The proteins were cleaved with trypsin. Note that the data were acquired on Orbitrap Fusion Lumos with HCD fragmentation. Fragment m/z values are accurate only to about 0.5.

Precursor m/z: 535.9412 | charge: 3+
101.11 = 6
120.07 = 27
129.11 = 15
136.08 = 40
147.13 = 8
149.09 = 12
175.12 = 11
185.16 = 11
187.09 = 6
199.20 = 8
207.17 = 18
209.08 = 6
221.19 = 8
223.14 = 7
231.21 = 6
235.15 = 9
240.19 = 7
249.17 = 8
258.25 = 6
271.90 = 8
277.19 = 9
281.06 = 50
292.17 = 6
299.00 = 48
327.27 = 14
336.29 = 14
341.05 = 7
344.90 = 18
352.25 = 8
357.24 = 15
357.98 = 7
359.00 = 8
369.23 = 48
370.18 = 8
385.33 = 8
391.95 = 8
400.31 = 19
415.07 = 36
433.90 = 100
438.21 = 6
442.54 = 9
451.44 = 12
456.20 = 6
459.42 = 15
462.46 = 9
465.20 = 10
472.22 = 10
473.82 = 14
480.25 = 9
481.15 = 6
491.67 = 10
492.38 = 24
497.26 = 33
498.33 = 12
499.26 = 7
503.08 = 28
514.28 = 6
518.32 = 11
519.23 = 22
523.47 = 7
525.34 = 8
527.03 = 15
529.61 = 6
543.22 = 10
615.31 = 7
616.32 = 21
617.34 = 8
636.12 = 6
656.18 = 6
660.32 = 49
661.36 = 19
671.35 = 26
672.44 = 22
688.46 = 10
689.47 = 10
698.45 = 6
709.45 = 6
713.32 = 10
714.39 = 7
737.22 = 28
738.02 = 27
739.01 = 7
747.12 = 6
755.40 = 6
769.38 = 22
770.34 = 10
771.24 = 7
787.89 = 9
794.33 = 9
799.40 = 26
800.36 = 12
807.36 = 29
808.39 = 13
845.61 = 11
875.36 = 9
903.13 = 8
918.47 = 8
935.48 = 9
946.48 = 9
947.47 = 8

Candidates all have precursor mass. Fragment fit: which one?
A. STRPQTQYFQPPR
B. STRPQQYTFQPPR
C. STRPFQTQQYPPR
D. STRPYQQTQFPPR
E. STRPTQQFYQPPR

STRPTQQFYQPPR (E). b and y ions matched to peaks: 17 for A, 12 for B, 12 for C, 9 for D and 20 for E.

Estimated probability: 0.99
Annotated peaks: 120.07 (F immonium), 136.08 (Y immonium), 175.12 (y1), 249.17 (y4^2+), 336.29 (b6^2+), 369.23 (y3), 370.18 (y3 13C), 400.31 (b7^2+), 473.82 (b8^2+), 480.25 (y4-17), 497.26 (y4), 498.33 (y4 13C), 525.34 (b5-18), 543.22 (b5), 660.32 (y5), 661.36 (y5 13C), 671.35 (b6), 709.45 (y11^2+), 799.40 (b7), 800.36 (b7 13C), 807.36 (y6), 808.39 (y6 13C), 935.48 (y7), 946.48 (b8)